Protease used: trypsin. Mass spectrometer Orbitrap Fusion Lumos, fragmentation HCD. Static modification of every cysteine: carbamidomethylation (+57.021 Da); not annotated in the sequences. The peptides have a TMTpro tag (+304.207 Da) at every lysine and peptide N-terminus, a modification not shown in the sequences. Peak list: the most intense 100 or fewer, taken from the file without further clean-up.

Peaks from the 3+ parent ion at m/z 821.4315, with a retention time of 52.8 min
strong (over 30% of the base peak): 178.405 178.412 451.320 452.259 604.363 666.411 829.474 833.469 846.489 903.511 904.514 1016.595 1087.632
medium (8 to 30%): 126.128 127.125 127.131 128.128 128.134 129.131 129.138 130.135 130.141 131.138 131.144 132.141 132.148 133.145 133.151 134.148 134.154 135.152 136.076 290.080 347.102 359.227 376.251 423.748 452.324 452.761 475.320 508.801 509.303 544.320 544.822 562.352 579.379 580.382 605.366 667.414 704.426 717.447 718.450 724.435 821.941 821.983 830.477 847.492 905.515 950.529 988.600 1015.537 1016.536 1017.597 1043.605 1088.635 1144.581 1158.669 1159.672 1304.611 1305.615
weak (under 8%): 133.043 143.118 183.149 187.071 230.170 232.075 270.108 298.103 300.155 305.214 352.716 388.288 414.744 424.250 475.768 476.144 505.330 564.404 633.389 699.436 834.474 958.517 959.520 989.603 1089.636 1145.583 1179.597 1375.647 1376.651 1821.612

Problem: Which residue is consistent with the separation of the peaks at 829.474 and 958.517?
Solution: Difference 129.043, in line with glutamate (E) (residue mass 129.043).

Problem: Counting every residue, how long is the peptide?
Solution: 17 amino acid residues.

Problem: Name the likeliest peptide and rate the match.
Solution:
#1 AVELEGLAACEGEYSQK, probability 0.99

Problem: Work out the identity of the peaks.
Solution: {"451.320": "y(1)", "579.379": "y(2)", "666.411": "y(3)", "829.474": "y(4)", "958.517": "y(5)", "1015.537": "y(6)", "1144.581": "y(7)", "1304.611": "y(8)", "1375.647": "y(9)", "376.251": "b(1)", "475.320": "b(2)", "604.363": "b(3)", "717.447": "b(4)", "846.489": "b(5)", "903.511": "b(6)", "1016.595": "b(7)", "1087.632": "b(8)", "1158.669": "b(9)", "562.352": "y(2)-NH3", "699.436": "b(4)-H2O", "988.600": "a(7)", "187.071": "int EG", "232.075": "int AC", "290.080": "int CE", "300.155": "int LEG", "347.102": "int CEG", "476.144": "int CEGE", "133.043": "Imm-C(cam)", "136.076": "Imm-Y", "305.214": "whole tag", "126.128": "reporter", "127.125": "reporter", "127.131": "reporter", "128.128": "reporter", "128.134": "reporter", "129.131": "reporter", "129.138": "reporter", "130.135": "reporter", "130.141": "reporter", "131.138": "reporter", "131.144": "reporter", "132.141": "reporter", "132.148": "reporter", "133.145": "reporter", "133.151": "reporter", "134.148": "reporter", "134.154": "reporter", "135.152": "reporter", "452.324": "y(1) isotope", "580.382": "y(2) isotope", "605.366": "b(3) isotope", "667.414": "y(3) isotope", "718.450": "b(4) isotope", "830.477": "y(4) isotope", "847.492": "b(5) isotope", "904.514": "b(6) isotope", "905.515": "b(6) 2nd isotope", "959.520": "y(5) isotope", "989.603": "a(7) isotope", "1016.536": "y(6) isotope", "1017.597": "b(7) isotope", "1088.635": "b(8) isotope", "1089.636": "b(8) 2nd isotope", "1145.583": "y(7) isotope", "1159.672": "b(9) isotope", "1305.615": "y(8) isotope", "1376.651": "y(9) isotope"}
Probable second peptide in the scan: TVQAEPLIQDNPECLK, 3+, precursor 821.79. Ions: b(2) 505.330, y(2) 564.404, b(3) 633.389, b(4) 704.426, y(3) 724.435, b(5) 833.469, y(5) 950.529, b(7) 1043.605, y(7) 1179.597